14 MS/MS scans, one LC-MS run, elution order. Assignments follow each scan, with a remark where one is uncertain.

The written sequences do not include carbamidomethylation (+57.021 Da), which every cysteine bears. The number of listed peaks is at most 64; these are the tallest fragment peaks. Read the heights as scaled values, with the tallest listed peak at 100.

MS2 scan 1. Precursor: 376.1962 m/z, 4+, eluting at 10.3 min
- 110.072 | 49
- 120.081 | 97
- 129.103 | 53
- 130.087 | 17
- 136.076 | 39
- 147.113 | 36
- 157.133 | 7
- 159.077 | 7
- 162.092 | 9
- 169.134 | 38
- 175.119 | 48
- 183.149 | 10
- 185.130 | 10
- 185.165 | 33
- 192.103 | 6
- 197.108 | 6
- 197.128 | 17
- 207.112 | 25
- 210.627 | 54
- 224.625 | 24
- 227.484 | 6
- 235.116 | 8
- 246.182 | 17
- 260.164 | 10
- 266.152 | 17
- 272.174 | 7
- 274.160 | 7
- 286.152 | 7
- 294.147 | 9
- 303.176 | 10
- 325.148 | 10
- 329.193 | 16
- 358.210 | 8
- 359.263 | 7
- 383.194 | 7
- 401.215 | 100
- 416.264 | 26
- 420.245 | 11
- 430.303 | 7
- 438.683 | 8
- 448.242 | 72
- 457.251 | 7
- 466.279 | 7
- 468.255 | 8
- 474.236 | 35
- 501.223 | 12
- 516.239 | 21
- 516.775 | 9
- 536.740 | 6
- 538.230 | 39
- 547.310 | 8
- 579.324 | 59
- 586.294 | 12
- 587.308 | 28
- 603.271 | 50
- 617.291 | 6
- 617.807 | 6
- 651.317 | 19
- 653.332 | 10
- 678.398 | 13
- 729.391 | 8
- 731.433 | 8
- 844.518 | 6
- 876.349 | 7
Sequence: PVADSPHCHAALVK
ID confidence: confident, 99%
Elemental formula: C65H104N20O19S
Identified fragments:
immonium H	110.072
y1-H2O	129.103
y1-NH3	130.087
y1	147.113
a2	169.134
b2	197.128
y2	246.182
y3	359.263
b4	383.194
y4	430.303
y8 2+	468.255
b9 2+	501.223
y9 2+	516.775
b10 2+	536.740
y11 2+	617.807
y12 2+	653.332

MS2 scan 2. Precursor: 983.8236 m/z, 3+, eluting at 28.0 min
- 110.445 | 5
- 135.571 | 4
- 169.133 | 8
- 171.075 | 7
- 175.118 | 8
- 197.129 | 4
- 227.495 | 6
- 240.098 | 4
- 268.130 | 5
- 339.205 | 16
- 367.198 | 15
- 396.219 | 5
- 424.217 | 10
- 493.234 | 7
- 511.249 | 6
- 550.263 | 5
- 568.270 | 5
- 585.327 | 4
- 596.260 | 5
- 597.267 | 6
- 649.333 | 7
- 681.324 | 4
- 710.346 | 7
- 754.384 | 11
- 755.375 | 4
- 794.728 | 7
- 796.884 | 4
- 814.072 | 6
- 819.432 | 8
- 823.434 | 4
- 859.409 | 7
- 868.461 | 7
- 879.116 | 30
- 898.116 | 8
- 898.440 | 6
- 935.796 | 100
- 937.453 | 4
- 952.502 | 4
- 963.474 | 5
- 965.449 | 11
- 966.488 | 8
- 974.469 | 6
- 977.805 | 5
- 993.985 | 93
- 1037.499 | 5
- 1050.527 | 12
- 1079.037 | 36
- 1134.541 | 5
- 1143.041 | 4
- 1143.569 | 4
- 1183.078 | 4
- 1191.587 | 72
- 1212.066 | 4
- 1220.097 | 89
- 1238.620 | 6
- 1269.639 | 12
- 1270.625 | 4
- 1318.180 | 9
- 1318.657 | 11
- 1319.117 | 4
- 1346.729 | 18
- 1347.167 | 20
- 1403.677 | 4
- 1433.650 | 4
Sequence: GSP(ox)GPVGPQGLP(ox)GVAGRP(ox)GPEGPEGPP(ox)GPTGR
ID confidence: unlikely, 35%
Identified fragments:
PV-CO internal	169.133
P(ox)G internal	171.075
y1	175.118
PV internal	197.129
b3-H2O	240.098
P(ox)GP internal	268.130
P(ox)GPV internal	367.198
PQGL internal	396.219
P(ox)GPVG internal	424.217
b6-H2O	493.234
b6	511.249
b7-H2O	550.263
b7	568.270
y8	754.384
y18 2+	859.409
y29 3+	898.116
y30 3+	935.796
y20 2+	937.453
b11	963.474
p-H2O 3+	977.805
y21 2+	993.985
y11	1037.499
y22 2+	1050.527
y23 2+	1079.037
y24-NH3 2+	1134.541
y25-NH3 2+	1183.078
y25 2+	1191.587
y26 2+	1220.097
y27 2+	1269.639
y28 2+	1318.180
y15	1433.650

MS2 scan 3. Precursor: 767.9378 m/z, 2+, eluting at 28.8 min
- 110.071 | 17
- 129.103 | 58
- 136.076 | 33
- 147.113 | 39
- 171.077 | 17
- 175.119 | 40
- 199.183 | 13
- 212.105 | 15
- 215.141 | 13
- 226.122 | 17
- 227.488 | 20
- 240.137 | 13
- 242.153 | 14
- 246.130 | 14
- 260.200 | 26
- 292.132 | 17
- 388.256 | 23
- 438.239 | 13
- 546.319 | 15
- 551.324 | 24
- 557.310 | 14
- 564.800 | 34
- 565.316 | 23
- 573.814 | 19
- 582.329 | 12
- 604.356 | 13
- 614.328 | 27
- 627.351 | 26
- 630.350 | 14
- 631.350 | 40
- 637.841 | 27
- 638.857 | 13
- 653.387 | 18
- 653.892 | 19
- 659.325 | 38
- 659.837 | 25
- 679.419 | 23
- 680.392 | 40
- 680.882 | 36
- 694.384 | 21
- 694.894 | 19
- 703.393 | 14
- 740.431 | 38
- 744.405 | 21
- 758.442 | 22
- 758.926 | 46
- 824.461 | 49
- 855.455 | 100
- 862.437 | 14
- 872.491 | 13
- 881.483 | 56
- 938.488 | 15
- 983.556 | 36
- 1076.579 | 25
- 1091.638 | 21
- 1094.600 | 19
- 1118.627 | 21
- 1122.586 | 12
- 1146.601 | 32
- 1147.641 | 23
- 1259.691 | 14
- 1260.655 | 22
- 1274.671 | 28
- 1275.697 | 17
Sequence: LDRELIDKYQLK selected as M+1
ID confidence: confident, 99%
Elemental formula: C69H116N18O21
Identified fragments:
y1-H2O	129.103
immonium Y	136.076
y1	147.113
y2	260.200
y3	388.256
y4	551.324
b9-H2O 2+	564.800
b9 2+	573.814
b5	627.351
b10 2+	637.841
y10 2+	653.387
y10 2+ iso1	653.892
y5	679.419
b11 2+	694.384
b6	740.431
p-H2O 2+	758.442
p-NH3 2+	758.926
b7	855.455
b8	983.556
a9	1118.627
b9	1146.601
b10	1274.671

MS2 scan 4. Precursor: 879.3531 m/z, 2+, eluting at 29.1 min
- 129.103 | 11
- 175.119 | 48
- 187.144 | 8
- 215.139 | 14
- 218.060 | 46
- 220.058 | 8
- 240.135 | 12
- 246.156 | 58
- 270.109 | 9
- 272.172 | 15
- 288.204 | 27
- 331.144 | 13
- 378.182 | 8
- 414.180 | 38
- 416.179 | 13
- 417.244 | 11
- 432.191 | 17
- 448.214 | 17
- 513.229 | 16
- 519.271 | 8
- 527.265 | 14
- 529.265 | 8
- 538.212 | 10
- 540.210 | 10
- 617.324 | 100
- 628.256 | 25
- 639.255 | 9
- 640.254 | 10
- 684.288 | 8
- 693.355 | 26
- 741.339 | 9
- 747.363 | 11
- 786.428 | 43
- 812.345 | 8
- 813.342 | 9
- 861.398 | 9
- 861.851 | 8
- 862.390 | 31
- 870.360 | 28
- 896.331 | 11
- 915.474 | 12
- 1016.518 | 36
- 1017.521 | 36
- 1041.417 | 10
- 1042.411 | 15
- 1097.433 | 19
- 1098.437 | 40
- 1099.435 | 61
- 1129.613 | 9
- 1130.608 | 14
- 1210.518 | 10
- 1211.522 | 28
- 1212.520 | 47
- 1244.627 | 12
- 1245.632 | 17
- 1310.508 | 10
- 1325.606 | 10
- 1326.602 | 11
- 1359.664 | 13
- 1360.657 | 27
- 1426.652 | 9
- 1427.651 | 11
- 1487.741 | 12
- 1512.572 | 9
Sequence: unknown

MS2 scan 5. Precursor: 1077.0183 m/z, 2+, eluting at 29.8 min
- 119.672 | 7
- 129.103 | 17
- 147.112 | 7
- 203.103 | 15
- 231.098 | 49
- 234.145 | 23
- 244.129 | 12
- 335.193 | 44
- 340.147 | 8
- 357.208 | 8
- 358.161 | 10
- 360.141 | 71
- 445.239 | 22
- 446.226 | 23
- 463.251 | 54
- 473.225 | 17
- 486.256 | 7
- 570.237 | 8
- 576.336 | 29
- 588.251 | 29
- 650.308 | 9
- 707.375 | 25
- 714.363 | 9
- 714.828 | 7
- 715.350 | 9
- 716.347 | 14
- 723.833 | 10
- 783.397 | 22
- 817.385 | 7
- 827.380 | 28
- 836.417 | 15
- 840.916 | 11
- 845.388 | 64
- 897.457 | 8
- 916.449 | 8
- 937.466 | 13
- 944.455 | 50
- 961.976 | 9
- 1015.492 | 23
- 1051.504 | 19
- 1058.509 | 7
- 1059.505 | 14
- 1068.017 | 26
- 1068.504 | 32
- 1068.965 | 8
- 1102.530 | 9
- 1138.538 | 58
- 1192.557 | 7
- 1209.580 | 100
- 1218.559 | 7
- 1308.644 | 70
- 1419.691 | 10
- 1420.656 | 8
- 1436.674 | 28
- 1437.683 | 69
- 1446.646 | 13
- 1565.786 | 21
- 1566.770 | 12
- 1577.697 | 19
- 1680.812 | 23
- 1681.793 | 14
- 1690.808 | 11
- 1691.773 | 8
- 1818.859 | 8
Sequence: TEELN(deam)KEVASNTEMIQTSK
ID confidence: confident, 99%
Elemental formula: C88H149N23O37S
Identified fragments:
y1-H2O	129.103
y1	147.112
a2	203.103
b2	231.098
y2	234.145
N(deam)K internal	244.129
y3	335.193
ELN(deam) internal	358.161
b3	360.141
y4-H2O	445.239
y4-NH3	446.226
y4	463.251
b4	473.225
ELN(deam)K internal	486.256
b5-H2O	570.237
y5	576.336
b5	588.251
b12-H2O 2+	650.308
y6	707.375
b13-H2O 2+	714.828
b6	716.347
b13 2+	723.833
y14 2+	783.397
b7-H2O	827.380
y7	836.417
y15 2+	840.916
b7	845.388
y16 2+	897.457
y8	937.466
b8	944.455
y17 2+	961.976
b9	1015.492
y9	1051.504
p-H2O 2+	1068.017
p-NH3 2+	1068.504
b10	1102.530
y10	1138.538
y11-NH3	1192.557
y11	1209.580
y12	1308.644
y13-H2O	1419.691
y13-NH3	1420.656
y13	1437.683
b13	1446.646
y14	1565.786
b14	1577.697
y15	1680.812
b16	1818.859

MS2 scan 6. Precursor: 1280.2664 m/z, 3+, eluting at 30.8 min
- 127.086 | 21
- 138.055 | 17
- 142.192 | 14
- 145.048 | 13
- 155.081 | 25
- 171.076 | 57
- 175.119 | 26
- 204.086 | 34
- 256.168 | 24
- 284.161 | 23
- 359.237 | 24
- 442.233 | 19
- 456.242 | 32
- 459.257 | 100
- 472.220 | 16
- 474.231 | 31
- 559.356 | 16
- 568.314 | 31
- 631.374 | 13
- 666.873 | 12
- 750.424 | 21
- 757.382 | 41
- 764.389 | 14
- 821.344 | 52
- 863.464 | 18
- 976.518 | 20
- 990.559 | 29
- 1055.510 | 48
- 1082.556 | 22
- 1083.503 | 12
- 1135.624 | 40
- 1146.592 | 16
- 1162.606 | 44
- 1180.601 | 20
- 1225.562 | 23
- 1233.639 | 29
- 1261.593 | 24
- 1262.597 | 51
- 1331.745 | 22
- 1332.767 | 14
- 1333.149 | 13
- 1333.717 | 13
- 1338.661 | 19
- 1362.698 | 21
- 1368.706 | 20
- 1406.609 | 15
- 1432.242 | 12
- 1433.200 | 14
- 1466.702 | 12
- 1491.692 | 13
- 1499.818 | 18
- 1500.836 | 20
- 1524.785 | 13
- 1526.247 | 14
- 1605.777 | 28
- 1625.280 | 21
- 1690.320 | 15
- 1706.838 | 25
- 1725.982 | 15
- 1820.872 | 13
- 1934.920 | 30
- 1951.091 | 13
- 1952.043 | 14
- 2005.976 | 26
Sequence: SDQEEAEGQQAEEDKPDGPAPEPAPVPASHVGGELIR selected as M+2
ID confidence: unlikely, 20%
Runners-up: SDQEEAEGQ(deam)QAEEDKPDGPAPEPAPVPASHVGGELIR selected as M+1 [unlikely, 20%]; SDQEEAEGQQ(deam)AEEDKPDGPAPEPAPVPASHVGGELIR selected as M+1 [unlikely, 15%]
A deamidated peptide is hard to tell from a heavier isotope of the unmodified one.
Identified fragments (best match):
y1	175.119
y11 2+	568.314
y15 2+	750.424
y17 2+	863.464
y11	1135.624
y13	1331.745
y28 2+	1432.242
y15	1499.818
y30 2+	1524.785

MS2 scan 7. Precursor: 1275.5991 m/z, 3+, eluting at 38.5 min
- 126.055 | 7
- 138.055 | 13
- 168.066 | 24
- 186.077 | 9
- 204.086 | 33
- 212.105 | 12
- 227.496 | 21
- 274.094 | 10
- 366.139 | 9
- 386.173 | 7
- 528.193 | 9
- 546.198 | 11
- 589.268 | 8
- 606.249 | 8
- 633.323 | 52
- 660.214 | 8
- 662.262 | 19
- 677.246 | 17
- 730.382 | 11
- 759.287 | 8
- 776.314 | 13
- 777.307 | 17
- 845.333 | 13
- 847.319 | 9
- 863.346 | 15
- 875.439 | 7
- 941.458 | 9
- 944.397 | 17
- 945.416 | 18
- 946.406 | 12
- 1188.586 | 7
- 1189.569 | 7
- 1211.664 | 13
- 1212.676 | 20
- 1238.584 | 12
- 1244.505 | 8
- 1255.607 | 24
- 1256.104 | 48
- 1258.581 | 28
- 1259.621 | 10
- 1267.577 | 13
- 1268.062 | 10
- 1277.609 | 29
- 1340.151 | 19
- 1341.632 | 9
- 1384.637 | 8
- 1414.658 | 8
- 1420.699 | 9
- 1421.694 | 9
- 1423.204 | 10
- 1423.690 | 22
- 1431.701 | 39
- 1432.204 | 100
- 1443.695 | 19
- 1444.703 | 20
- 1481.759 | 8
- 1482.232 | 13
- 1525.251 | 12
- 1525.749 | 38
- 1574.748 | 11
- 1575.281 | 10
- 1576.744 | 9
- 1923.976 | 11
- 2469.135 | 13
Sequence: NPSSCMVSVPSPAPPEQ(deam)HPIHMPASPSELEPNSTSK
ID confidence: likely, 75%
Identified fragments:
b2	212.105
b4	386.173
b5-H2O	528.193
b5	546.198
y6	633.323
b6-NH3	660.214
b6	677.246
b7-NH3	759.287
b7	776.314
b8-H2O	845.333
b8	863.346
y8	875.439
b9-H2O	944.397
y11	1188.586
y23 2+	1256.104
y12-NH3	1258.581
y25 2+	1340.151
y27-H2O 2+	1423.204
y27-NH3 2+	1423.690
y27 2+	1432.204
y14	1443.695
y14 iso1	1444.703
y29 2+	1525.251
y29 2+ iso1	1525.749
y15	1574.748

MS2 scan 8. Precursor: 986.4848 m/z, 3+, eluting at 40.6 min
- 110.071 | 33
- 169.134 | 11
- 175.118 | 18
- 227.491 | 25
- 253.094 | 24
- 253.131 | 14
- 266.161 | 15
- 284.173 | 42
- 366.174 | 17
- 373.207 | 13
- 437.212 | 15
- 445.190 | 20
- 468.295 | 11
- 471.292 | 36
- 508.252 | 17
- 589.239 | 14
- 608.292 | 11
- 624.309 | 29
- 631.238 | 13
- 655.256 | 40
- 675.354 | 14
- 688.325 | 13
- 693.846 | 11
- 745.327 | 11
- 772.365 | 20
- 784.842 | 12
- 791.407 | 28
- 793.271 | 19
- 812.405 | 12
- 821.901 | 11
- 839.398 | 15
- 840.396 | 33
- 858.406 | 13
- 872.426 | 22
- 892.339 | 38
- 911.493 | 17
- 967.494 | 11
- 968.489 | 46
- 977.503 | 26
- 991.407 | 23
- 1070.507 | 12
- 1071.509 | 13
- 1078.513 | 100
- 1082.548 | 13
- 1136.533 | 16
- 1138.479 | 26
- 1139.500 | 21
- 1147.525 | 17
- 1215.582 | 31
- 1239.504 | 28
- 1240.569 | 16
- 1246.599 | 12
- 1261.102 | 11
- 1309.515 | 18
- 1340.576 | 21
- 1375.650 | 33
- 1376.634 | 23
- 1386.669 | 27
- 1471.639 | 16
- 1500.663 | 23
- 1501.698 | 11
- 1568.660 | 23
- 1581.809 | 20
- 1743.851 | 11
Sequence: DHLAAATHWASVDPAVVHPELN(deam)GAAYSR selected as M+1
ID confidence: likely, 80%
Identified fragments:
immonium H	110.071
y1	175.118
b2	253.094
b3	366.174
b4	437.212
b5	508.252
y11 2+	608.292
y6	624.309
b13 2+	688.325
b15 2+	772.365
y15 2+	791.407
b16 2+	821.901
y16-NH3 2+	840.396
y19-H2O 2+	968.489
y19 2+	977.503
y20 2+	1070.507
y10	1078.513
y11	1215.582
b13	1375.650
y15	1581.809

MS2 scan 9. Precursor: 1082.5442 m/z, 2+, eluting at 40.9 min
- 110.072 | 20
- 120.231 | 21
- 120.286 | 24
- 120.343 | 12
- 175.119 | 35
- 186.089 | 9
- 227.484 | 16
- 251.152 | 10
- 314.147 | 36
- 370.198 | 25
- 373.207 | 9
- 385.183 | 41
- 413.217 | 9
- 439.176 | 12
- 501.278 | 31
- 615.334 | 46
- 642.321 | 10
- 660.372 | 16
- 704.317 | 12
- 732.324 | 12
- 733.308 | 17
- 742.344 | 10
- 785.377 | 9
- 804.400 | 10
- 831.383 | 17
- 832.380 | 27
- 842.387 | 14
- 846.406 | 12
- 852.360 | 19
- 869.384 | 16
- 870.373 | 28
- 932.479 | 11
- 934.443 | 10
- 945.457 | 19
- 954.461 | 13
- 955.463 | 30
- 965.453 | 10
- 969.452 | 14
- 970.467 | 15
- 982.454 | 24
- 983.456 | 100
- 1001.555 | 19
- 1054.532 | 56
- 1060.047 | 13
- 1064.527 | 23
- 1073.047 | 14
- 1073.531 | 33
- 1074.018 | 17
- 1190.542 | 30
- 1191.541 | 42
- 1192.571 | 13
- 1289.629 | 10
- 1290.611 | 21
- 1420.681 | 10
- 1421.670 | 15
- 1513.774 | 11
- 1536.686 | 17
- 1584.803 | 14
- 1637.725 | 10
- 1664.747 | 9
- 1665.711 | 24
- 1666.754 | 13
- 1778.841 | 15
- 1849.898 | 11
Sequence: IGEYVAWDLDANRPSTTVR selected as M+1
ID confidence: likely, 75%
Identified fragments:
y1	175.119
y9 2+	501.278
y11 2+	615.334
y6	660.372
y16 2+	932.479
b8	934.443
b17 2+	945.457
y9	1001.555
p-H2O 2+	1073.047
p-NH3 2+	1073.531
y14-NH3	1584.803

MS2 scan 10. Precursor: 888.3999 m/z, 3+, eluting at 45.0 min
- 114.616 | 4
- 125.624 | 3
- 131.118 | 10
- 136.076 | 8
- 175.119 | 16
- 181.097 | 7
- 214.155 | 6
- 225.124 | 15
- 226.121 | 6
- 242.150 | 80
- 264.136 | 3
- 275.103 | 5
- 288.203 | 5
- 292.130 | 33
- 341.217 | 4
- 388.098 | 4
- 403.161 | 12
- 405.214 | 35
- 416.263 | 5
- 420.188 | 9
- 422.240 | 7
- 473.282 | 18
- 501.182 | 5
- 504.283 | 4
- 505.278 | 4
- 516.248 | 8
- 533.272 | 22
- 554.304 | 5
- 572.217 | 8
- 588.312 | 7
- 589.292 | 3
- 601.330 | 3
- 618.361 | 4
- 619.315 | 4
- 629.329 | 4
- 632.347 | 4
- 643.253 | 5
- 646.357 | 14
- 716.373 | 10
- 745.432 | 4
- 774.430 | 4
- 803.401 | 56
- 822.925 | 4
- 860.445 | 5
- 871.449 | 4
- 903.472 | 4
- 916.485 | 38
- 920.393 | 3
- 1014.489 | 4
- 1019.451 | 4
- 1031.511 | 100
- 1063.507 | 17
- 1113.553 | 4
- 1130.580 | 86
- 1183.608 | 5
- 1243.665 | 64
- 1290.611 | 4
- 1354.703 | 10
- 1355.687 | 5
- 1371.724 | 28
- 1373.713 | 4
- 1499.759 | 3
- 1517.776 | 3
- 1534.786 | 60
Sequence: WTCTSSSSSPQYNICEQMVQIR selected as M+1
ID confidence: likely, 80%
Identified fragments:
immonium Y	136.076
y1	175.119
y2	288.203
y3	416.263
y6	774.430
y7	903.472
y8	1063.507

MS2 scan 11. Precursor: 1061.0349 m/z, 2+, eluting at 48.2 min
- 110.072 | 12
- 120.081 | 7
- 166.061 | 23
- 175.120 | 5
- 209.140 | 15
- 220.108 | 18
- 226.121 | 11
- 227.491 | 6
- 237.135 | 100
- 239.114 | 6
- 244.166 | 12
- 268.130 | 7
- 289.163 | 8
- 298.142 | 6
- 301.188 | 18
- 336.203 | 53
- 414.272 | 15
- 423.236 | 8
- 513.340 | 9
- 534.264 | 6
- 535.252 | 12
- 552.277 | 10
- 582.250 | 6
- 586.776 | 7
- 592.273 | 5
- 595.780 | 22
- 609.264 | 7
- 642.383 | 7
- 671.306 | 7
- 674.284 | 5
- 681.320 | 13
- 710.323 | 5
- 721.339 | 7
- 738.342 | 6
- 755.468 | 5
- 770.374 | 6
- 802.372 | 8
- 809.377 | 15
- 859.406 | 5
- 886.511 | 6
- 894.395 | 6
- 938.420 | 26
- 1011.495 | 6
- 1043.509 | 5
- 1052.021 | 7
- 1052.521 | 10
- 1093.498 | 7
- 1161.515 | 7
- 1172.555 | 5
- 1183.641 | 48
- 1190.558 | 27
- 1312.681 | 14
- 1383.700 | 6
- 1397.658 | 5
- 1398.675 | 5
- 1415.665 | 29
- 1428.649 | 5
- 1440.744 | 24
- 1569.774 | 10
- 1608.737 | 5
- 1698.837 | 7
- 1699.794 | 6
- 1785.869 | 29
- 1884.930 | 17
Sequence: VHVSEEGAEPEAMLEVLGPK
ID confidence: confident, 99%
Elemental formula: C92H149N23O32S
Identified fragments:
immonium H	110.072
a2	209.140
b2	237.135
y2	244.166
AEP internal	298.142
y3	301.188
b3	336.203
y4	414.272
b4	423.236
y5	513.340
b5-H2O	534.264
b5	552.277
y6	642.383
PEAMLE internal	671.306
b6	681.320
b7	738.342
y7	755.468
b8	809.377
y8	886.511
b9	938.420
y19 2+	1011.495
p-H2O 2+	1052.021
p-NH3 2+	1052.521
y11	1183.641
y12	1312.681
y14	1440.744
y15	1569.774
b15	1608.737
y16	1698.837
y17	1785.869
y18	1884.930

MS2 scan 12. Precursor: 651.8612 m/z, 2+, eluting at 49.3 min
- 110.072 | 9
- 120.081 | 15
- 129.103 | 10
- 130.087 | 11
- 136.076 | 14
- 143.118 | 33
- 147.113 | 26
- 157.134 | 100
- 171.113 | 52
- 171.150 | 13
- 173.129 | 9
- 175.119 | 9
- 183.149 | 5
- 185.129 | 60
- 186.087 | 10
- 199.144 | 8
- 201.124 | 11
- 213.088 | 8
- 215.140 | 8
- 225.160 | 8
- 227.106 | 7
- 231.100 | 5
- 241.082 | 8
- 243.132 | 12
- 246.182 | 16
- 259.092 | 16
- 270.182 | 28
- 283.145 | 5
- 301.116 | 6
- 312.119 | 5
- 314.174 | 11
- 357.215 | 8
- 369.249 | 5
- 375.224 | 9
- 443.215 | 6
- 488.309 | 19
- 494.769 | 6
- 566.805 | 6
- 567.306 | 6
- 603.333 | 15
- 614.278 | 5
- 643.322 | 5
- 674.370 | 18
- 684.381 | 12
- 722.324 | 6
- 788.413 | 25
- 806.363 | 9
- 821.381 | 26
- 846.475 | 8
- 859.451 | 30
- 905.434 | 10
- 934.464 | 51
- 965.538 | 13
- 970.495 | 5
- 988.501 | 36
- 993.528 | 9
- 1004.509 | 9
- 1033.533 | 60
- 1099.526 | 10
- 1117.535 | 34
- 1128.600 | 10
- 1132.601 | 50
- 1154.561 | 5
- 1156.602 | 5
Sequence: AVVVLVENFYK and a sodium ion in place of a proton (+21.982 Da), position not fixed by the fragments
ID confidence: probable, 90%
Identified fragments:
immonium F	120.081
y1-H2O	129.103
y1-NH3	130.087
immonium Y	136.076
a2	143.118
y1	147.113
b2	171.113
b3	270.182
b4	369.249
y9 2+	566.805
y9 2+ iso1	567.306
y6	821.381
b8	846.475
y7	934.464
y8	1033.533
a10	1128.600
y9	1132.601
b10	1156.602

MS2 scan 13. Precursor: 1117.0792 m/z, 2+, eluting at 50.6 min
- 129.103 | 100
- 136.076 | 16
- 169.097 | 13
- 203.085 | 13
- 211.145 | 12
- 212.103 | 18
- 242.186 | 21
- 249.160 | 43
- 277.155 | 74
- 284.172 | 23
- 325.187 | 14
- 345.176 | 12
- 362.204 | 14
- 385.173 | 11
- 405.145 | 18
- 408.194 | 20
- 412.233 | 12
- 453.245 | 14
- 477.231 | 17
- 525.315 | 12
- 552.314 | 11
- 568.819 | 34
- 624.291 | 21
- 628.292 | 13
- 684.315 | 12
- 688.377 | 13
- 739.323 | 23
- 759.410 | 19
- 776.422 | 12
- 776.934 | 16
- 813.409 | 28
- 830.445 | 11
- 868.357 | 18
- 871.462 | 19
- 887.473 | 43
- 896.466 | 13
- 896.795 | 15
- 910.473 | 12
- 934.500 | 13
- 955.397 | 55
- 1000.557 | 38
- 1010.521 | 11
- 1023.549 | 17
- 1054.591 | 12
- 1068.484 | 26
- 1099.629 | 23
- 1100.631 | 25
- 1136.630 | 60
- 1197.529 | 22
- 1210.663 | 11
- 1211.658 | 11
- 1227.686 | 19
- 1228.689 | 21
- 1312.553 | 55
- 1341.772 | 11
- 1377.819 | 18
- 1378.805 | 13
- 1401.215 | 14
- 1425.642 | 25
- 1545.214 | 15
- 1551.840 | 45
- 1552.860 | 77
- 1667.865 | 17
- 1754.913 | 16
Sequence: YLMASDPN(deam)LQVLGAAYIQHK
ID confidence: possible, 60%
Runners-up: YLMASDPNLQ(deam)VLGAAYIQHK [unlikely, 35%]
The peaks do not settle the modification site.
Identified fragments (best match):
y1-H2O	129.103
immonium Y	136.076
a2	249.160
b2	277.155
y2	284.172
MASD internal	405.145
b3	408.194
y3	412.233
y4	525.315
y5	688.377
y6	759.410
y14 2+	776.934
y7	830.445
y8	887.473
y9	1000.557
y10	1099.629
y10 iso1	1100.631
y11-NH3	1210.663
y11-NH3 iso1	1211.658
y11	1227.686
y11 iso1	1228.689
y14	1552.860
y15	1667.865
y16	1754.913

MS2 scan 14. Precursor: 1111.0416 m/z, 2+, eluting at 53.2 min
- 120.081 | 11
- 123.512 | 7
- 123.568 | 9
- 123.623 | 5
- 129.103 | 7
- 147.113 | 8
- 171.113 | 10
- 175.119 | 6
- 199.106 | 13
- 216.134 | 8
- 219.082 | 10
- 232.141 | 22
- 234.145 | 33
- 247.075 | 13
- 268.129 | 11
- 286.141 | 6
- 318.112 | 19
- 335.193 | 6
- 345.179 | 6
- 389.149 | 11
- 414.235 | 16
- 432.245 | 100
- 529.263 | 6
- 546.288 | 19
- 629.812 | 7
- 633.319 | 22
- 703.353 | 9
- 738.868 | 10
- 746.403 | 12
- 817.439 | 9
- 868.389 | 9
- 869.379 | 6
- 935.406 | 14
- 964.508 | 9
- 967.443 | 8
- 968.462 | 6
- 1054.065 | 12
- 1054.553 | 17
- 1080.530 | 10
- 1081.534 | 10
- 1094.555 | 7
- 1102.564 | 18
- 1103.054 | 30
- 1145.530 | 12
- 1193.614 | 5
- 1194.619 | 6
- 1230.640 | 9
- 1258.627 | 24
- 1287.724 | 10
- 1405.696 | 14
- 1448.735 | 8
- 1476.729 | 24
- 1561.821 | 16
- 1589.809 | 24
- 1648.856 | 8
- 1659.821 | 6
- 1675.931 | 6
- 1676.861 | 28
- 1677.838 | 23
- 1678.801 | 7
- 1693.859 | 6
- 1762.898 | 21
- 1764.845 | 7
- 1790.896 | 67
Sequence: SLFWENNHLLVTSFGEN(deam)GR
ID confidence: likely, 80%
Identified fragments:
immonium F	120.081
y1	175.119
y2	232.141
y9	967.443
y10	1080.530
y10 iso1	1081.534
y11	1193.614
y11 iso1	1194.619

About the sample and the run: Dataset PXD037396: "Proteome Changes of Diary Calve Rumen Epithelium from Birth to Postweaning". The sample was obtained from Bos taurus. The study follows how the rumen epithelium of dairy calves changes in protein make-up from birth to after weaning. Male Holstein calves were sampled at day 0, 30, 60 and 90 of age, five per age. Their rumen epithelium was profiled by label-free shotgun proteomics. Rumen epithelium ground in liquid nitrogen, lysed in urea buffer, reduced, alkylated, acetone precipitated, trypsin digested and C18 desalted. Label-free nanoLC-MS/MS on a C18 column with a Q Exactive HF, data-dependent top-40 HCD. Sample conditions: strain: Holstein; material: rumen epithelium. Proteolysis: trypsin. Acquired on Q Exactive HF with HCD.